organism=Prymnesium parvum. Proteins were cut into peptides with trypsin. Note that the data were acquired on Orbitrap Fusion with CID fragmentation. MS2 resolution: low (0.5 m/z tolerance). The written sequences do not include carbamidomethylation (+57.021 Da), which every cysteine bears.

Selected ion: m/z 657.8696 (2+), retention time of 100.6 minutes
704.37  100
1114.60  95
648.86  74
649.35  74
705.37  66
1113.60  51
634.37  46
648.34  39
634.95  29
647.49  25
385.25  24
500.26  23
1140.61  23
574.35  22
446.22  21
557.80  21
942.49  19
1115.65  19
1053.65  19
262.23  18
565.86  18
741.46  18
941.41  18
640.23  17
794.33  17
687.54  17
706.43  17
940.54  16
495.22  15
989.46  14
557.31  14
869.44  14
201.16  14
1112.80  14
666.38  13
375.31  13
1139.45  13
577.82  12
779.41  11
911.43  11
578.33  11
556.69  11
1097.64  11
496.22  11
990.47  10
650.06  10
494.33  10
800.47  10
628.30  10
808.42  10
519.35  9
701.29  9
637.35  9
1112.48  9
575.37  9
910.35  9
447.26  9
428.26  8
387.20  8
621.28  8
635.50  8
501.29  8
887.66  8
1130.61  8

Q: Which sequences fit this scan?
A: ALAGDSLLQALSR (confidence 99%)

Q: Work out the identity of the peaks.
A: 262.23 is y2+; 375.31 is y3+; 446.22 is y4+; 574.35 is y5+; 687.54 is y6+; 800.47 is y7+; 887.66 is y8+; 1130.61 is y11+; 565.86 is y11++; 428.26 is b5+; 628.30 is b7+; 741.46 is b8+; 869.44 is b9+; 940.54 is b10+; 1053.65 is b11+; 1140.61 is b12+; 1113.60 is y11-NH3+; 648.86 is parent-H2O++; 447.26 is y4+ 13C; 575.37 is y5+ 13C

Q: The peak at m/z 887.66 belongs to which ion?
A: Peak at m/z 887.66, assigned y8+: the last 8 residues (SLLQALSR), charge 1+.

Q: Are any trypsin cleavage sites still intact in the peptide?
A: Count: 0.

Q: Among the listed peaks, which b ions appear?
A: b5, b7, b8, b9, b10, b11 and b12.

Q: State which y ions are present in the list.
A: y2, y3, y4, y5, y6, y7, y8 and y11.